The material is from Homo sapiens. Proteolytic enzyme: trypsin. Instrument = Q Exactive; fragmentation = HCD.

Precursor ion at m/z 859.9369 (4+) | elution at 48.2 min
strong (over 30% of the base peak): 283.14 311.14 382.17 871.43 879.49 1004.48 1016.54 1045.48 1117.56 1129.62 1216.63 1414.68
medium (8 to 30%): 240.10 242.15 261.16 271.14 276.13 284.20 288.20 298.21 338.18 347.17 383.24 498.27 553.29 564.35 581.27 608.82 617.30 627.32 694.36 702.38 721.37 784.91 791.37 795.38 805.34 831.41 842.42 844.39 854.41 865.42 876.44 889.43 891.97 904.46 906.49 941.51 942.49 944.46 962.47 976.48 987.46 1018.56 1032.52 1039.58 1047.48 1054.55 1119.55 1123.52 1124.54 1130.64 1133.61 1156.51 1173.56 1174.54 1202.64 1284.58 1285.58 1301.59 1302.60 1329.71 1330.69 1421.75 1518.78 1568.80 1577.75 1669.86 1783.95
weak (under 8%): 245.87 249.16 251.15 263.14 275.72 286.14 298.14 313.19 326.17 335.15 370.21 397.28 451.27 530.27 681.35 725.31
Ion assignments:
871.43	y7
1045.48	y8
1216.63	b11
1117.56	b10
1004.48	b9
1414.68	y11
347.17	internal-FAQ
383.24	y3
1329.71	b12
498.27	y4
1156.51	y9-NH3
1285.58	y10-NH3 iso1
1284.58	y10-NH3
1577.75	y12
1302.60	y10 iso1
1301.59	y10
608.82	b11++
844.39	y13-H2O++
976.48	a9
854.41	y7-NH3
284.20	internal-ALV
805.34	b7
298.21	internal-LIA
286.14	b3
397.28	internal-ALVL
370.21	internal-LQQ
Suggested sequence: DLGEENFKALVLIAFAQYLQQC(+71.04)PFEDHVK - 0.99
Formula: C158H238N38O46S
Monoisotopic mass: 3435.7173 Da
Precursor error: +0.3 ppm
Explained intensity: 35%
Bond coverage: 13 of 28
Protein: Albumin (ALB, P02768)
Location: 37-65
Taxon: Homo sapiens